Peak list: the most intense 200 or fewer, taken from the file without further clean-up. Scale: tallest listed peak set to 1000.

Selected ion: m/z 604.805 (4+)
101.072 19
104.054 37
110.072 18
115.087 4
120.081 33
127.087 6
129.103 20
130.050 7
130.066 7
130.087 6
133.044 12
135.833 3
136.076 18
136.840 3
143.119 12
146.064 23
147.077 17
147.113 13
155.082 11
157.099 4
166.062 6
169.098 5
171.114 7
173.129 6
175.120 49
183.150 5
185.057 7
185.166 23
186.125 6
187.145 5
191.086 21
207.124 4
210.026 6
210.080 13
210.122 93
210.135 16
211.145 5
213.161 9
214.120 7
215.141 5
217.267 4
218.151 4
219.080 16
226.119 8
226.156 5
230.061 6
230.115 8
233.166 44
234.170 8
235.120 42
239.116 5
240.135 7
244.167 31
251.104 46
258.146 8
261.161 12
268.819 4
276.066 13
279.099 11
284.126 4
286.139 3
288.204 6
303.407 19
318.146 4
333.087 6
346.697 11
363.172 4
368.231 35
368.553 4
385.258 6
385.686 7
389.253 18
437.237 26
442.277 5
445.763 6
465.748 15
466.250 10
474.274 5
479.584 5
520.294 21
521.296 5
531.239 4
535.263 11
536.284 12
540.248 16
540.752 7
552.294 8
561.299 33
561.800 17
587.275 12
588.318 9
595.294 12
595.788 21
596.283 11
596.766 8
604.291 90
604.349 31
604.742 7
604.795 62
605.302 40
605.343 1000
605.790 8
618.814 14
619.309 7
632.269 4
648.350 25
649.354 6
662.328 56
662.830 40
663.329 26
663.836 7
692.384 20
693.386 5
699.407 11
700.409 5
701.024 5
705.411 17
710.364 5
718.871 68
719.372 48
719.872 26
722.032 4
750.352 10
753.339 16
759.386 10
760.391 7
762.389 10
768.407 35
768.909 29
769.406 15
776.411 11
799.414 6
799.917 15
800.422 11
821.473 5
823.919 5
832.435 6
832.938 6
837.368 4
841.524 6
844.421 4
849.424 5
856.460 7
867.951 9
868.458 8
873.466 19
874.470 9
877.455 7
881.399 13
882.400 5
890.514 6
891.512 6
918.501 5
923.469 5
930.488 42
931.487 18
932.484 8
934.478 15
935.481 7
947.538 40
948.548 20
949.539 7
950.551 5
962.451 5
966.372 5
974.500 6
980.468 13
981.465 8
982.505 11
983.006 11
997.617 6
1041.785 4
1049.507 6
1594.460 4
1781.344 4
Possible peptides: {"MSPHTQAQVISDKWDRPYTR": "near certain, 99%"}
Modified residues: none
Elemental formula: C105H162N32O32S
Calculated mass: 2415.1754 Da
Matched intensity: 23%
Protein's organism: Drosophila melanogaster
Measured neutral mass: 2415.191 Da
Order not shown by the fragments: T5-Q6, K13-D15, P17-T19
What each peak is: 175.120 is y1; 536.284 is y4; 692.384 is y5; 346.697 is y5 2+; 561.299 is y8 2+; 618.814 is y9 2+; 662.328 is y10 2+; 718.871 is y11 2+; 479.584 is y11 3+; 768.407 is y12 2+; 832.435 is y13 2+; 867.951 is y14 2+; 982.505 is y16 2+; 701.024 is y17 3+; 762.389 is y19 3+; 219.080 is b2; 753.339 is b7; 881.399 is b8; 980.468 is b9; 552.294 is y8-H2O 2+; 710.364 is y11-NH3 2+; 823.919 is y13-NH3 2+; 923.469 is y15-NH3 2+; 962.451 is b9-H2O; 191.086 is a2; 535.263 is internal-PHTQA; 663.329 is internal-PHTQAQ; 101.072 is Imm-Q; 104.054 is Imm-M; 110.072 is Imm-H; 136.076 is Imm-Y; 561.800 is y8 2+ isotope; 662.830 is y10 2+ isotope; 693.386 is y5 isotope; 719.372 is y11 2+ isotope; 719.872 is y11 2+ 2nd isotope; 768.909 is y12 2+ isotope; 769.406 is y12 2+ 2nd isotope; 832.938 is y13 2+ isotope; 868.458 is y14 2+ isotope; 882.400 is b8 isotope; 981.465 is b9 isotope; 983.006 is y16 2+ isotope
Probably mixed in: DYGPQQMTLR [z=2] - 279.099 is b2; 288.204 is y2; 389.253 is y3; 520.294 is y4; 648.350 is y5; 776.411 is y6; 873.466 is y7; 930.488 is y8

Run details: The sample is from Drosophila melanogaster. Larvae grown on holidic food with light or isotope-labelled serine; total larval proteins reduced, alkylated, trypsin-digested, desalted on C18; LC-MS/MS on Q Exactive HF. Proteins were proteolysed with trypsin. Note that fragmentation was by HCD.